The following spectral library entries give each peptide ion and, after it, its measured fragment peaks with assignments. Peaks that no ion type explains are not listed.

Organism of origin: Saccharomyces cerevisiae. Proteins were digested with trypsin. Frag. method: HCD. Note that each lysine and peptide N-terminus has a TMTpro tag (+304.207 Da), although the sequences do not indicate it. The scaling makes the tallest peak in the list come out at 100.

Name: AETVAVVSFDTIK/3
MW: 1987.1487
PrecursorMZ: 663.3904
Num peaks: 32
120.081 12 Imm-F
187.107 4 internal-VS
207.112 8 internal-SF-CO
217.081 4 internal-DT
235.107 6 internal-SF
263.102 3 internal-FD
305.214 5 tag ion
350.134 4 internal-SFD
376.251 3 b1
451.182 3 internal-SFDT
451.320 78 y1
505.293 6 b2
564.404 23 y2
588.331 8 b3-H2O
606.341 23 b3
665.451 18 y3
677.415 3 a4
687.400 4 b4-H2O
705.410 38 b4
762.467 4 y4-H2O
776.446 100 b5
780.478 18 y4
847.521 2 a6
875.515 48 b6
909.534 3 y5-H2O
927.546 8 y5
974.583 12 b7
996.568 5 y6-H2O
1014.578 13 y6
1043.604 9 b8-H2O
1061.615 4 b8
1113.644 3 y7
Probability correct: 99%

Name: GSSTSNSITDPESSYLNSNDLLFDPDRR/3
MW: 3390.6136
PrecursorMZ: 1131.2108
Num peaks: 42
175.119 49 y1
227.103 5 internal-PE
272.153 27 y4++
313.209 14 y2-H2O
314.193 8 y2-NH3
331.220 59 y2
362.235 4 b1
369.188 9 internal-PDR
449.268 5 b2
516.285 25 y8++
525.289 61 y4-H2O
526.273 24 y4-NH3
536.299 4 b3
543.300 86 y4
564.231 4 internal-PESSY
609.353 4 a4
637.348 10 b4
641.297 7 y5-NH3
658.325 5 y5
677.314 5 internal-PESSYL
706.369 4 b5-H2O
724.379 9 b5
788.365 4 y6-NH3
838.424 14 b6
901.447 4 y7-NH3
907.444 5 b7-H2O
925.455 25 b7
956.463 14 y16++
1010.544 5 a8
1020.529 9 b8-H2O
1031.562 20 y8
1038.540 19 b8
1060.504 4 y18-H2O++
1061.003 11 y18-NH3++
1069.510 100 y18++
1125.538 7 prec-NH3+++
1139.587 12 b9
1236.606 9 b10-H2O
1237.592 6 b10-NH3
1254.614 94 b10
1330.648 4 y11-NH3
1480.711 7 b12
Probability correct: 99%

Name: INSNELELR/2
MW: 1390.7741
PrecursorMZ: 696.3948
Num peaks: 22
158.092 11 y1-NH3
175.119 53 y1
271.176 15 y2-NH3
288.203 100 y2
305.214 30 tag ion
390.303 25 a1
418.298 31 b1
530.329 35 y4
532.342 23 b2
619.374 14 b3
659.367 12 y5
687.881 15 prec-NH3++
733.415 17 b4
773.412 10 y6
834.467 8 a5
860.444 20 y7
862.457 47 b5
957.463 8 y8-NH3
974.487 44 y8
975.540 29 b6
1087.566 16 b7-NH3
1104.581 48 b7
Probability correct: 99%

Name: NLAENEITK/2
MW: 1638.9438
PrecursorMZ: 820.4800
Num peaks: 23
305.214 34 tag ion
391.262 12 a1
419.257 86 b1
451.320 70 y1
504.346 20 a2
532.341 62 b2
552.367 93 y2
575.385 12 a3
603.379 53 b3
665.452 41 y3
732.421 70 b4
794.495 26 y4
811.965 25 prec-NH3++
846.461 23 b5
908.539 37 y5
947.508 14 a6
975.505 100 b6
1037.582 31 y6
1060.598 22 a7
1088.589 81 b7
1108.613 45 y7
1189.641 30 b8
1221.704 33 y8
Probability correct: 99%